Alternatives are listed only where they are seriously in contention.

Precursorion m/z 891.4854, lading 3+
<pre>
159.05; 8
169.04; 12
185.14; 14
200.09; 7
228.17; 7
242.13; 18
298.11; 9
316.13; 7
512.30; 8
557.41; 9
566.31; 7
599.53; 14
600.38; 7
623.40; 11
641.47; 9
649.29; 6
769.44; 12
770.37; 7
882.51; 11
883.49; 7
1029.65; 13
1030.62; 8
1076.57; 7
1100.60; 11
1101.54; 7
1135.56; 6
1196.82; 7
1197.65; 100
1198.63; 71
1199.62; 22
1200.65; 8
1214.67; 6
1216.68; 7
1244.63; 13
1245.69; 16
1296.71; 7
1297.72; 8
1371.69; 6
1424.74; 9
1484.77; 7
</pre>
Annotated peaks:
185.14 y1 +R[+10.0083]
200.09 y3^2 +VD
512.30 y4 +L
641.47 y5 +E
769.44 y6 +Q
882.51 y7 +L
1029.65 y8 +F
1100.60 y9 +A
1197.65 y10 +P
599.53 y10^2
1296.71 y11 +V
649.29 y11^2
1424.74 y12 +Q
242.13 b2 +LQ
1244.63 b22^2
623.40 y5-H2O
770.37 y6 M+1
883.49 y7 M+1
1198.63 y10 M+1
Assignment: LQTQEK[+8.0142]PNTTVQVPAFLQELVDR[+10.0083]
Confidence: 0.99
Error: +1.6 ppm
Backbone bonds with an ion: 12 of 22
Protein match: Ubiquitin carboxyl-terminal hydrolase 48 (USP48, Q86UV5)
Measured neutral mass: 2671.434 Da
Stretches of unproven order: L1-Q2, T3-V11, V21-D22

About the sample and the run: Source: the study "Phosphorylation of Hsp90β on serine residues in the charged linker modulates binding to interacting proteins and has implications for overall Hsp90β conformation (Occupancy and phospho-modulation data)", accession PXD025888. The sample was taken from Homo sapiens. Note that the instrument was Orbitrap Fusion. Fragments were measured at unit resolution, so match them within 0.5 m/z.